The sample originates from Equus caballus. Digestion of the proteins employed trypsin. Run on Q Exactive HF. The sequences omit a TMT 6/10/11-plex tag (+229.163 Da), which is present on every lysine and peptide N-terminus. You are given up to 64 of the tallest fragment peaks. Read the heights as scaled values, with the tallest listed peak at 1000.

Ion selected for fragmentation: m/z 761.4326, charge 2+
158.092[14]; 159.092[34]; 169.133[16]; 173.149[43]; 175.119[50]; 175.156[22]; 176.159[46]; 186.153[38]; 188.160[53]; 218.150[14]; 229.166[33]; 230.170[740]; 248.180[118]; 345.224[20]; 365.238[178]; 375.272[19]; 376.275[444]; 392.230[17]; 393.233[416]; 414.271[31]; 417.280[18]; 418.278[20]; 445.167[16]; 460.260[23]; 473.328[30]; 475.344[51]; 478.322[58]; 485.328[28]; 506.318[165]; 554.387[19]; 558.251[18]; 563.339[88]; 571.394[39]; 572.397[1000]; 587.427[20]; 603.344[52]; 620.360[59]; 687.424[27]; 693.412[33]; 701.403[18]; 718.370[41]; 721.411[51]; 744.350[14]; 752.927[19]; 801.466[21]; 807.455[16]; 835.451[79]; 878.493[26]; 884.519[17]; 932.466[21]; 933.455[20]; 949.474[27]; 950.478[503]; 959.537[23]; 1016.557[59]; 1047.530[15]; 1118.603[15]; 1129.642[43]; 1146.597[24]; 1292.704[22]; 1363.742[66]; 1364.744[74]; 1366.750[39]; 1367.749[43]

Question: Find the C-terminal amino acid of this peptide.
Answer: Lysine (K).

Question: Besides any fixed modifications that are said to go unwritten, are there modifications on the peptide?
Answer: Negative.

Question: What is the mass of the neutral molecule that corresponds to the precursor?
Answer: The neutral mass is 1520.851 Da, from (m/z − 1.00728) × 2.

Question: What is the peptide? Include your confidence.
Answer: YLGGTNDPVK
ID confidence: confident, 99%
Other candidates: none found

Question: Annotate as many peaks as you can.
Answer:
230.170,tag ion
365.238,a1
376.275,y1
392.230,y5-18^2
393.233,b1
475.344,y2
478.322,a2
506.318,b2
554.387,y3-18
563.339,b3
572.397,y3
620.360,b4
687.424,y4
693.412,a5
721.411,b5
752.927,precursor-17^2
801.466,y5
807.455,a6
835.451,b6
932.466,b7-18
933.455,b7-17
950.478,b7
959.537,y7
1016.557,y8
1047.530,b8
1118.603,a9
1129.642,y9
1146.597,b9

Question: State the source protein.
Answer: Carboxylic ester hydrolase (LOC100051065, A0A3Q2LAR7), residues 401 to 410.

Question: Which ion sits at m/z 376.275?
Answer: It is y1 at m/z 376.275: the last residue (K), charge 1+.

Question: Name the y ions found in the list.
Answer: y1, y2, y3, y4, y5, y7, y8 and y9.

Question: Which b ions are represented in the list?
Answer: b1, b2, b3, b4, b5, b6, b7, b8 and b9.